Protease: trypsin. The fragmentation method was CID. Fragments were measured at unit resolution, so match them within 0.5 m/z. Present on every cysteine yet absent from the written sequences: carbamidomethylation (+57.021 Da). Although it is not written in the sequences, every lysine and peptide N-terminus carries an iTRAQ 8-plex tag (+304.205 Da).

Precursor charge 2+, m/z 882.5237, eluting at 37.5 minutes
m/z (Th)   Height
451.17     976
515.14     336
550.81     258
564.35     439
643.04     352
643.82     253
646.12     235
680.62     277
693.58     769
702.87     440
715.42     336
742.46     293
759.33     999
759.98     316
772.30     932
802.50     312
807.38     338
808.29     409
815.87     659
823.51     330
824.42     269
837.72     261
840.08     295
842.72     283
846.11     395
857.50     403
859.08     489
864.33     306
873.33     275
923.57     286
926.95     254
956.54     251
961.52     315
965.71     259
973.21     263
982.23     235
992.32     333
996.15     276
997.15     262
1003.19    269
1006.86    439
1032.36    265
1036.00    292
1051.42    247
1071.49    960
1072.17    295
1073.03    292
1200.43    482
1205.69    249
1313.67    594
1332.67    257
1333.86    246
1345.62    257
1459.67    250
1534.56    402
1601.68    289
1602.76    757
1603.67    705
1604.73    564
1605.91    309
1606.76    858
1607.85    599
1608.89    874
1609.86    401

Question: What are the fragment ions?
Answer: y1 +K at 451.17, y2 +L at 564.35, y4 +DE at 808.29, y6 +IA at 992.32, b2 +PL at 515.14, b3 +Q at 643.04, b4 +E at 772.30, b6 +IA at 956.54, b7 +D at 1071.49, b8 +E at 1200.43, b9 +L at 1313.67, y9-NH3 at 1345.62, precursor-H2O++ at 873.33

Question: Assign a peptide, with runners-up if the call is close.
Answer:
#1 PLQEIADELK (very high)

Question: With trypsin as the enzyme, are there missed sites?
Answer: No site was missed.

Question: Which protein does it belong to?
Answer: Mannose-6-phosphate isomerase (PMI40, P29952), residues 152 to 161.